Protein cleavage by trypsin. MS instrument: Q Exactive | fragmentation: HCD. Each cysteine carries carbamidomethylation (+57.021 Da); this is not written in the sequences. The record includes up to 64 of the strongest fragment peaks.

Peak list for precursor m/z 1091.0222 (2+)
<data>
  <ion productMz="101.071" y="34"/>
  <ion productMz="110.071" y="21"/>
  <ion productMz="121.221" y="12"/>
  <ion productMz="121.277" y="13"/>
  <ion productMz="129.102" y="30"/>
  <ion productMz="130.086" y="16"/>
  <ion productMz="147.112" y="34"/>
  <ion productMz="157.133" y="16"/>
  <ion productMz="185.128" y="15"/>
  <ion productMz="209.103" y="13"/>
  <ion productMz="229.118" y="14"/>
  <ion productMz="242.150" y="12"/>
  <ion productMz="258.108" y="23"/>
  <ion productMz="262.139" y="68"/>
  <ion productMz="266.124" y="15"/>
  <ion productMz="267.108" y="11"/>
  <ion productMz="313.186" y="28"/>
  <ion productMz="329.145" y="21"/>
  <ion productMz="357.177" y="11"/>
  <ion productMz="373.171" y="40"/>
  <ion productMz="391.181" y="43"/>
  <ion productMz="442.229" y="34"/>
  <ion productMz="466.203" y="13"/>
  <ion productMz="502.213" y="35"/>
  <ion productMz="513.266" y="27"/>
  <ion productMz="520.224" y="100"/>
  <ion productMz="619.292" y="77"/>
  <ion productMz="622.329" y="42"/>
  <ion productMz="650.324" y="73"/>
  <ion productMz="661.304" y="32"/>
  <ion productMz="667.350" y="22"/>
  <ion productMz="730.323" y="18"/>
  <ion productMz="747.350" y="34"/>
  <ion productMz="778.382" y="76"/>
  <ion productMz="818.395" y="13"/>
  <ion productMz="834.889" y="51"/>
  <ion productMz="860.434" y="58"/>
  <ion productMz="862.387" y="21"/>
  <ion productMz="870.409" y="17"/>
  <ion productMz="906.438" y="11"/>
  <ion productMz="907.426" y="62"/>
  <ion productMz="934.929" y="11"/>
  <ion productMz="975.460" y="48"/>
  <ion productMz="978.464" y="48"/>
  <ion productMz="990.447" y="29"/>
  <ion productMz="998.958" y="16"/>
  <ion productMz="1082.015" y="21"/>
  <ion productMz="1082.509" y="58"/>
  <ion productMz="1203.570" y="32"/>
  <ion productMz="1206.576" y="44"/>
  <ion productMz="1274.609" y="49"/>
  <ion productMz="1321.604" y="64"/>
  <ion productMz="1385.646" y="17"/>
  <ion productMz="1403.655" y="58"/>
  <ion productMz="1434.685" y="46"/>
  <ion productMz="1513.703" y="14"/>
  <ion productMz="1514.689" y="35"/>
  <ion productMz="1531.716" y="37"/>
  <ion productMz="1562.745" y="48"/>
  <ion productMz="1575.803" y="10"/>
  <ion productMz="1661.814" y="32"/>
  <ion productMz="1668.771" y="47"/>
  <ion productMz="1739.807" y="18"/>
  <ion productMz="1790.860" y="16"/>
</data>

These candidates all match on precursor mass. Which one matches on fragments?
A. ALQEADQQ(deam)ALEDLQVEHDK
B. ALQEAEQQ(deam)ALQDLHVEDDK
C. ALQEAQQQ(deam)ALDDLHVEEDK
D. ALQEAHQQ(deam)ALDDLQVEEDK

Answer: D
Matched ions (b and y): 12 for A, 12 for B, 18 for C and 33 for D.

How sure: 99%
Peak assignments: 101.071 [imm(Q)], 110.071 [imm(H)], 129.102 [y1-H2O], 130.086 [y1-NH3], 147.112 [y1], 157.133 [a2], 185.128 [b2], 209.103 [int AH], 229.118 [int LD], 242.150 [int LQ], 258.108 [int QE], 262.139 [y2], 266.124 [int HQ], 313.186 [b3], 329.145 [int QEA], 357.177 [int DLQ], 373.171 [y3-H2O], 391.181 [y3], 442.229 [b4], 466.203 [int QEAH], 502.213 [y4-H2O], 513.266 [b5], 520.224 [y4], 619.292 [y5], 622.329 [a6], 650.324 [b6], 661.304 [b12++], 730.323 [y6-NH3], 747.350 [y6], 778.382 [b7], 834.889 [y14++], 860.434 [y7], 870.409 [y15++], 907.426 [b8], 934.929 [y16++], 975.460 [y8], 978.464 [b9], 990.447 [y17-NH3++], 998.958 [y17++], 1082.015 [p-H2O++], 1082.509 [p-NH3++], 1203.570 [y10], 1206.576 [b11], 1274.609 [y11], 1321.604 [b12], 1385.646 [y12-H2O], 1403.655 [y12], 1434.685 [b13], 1513.703 [y13-H2O], 1514.689 [y13-NH3], 1531.716 [y13], 1562.745 [b14], 1661.814 [b15], 1668.771 [y14], 1739.807 [y15], 1790.860 [b16]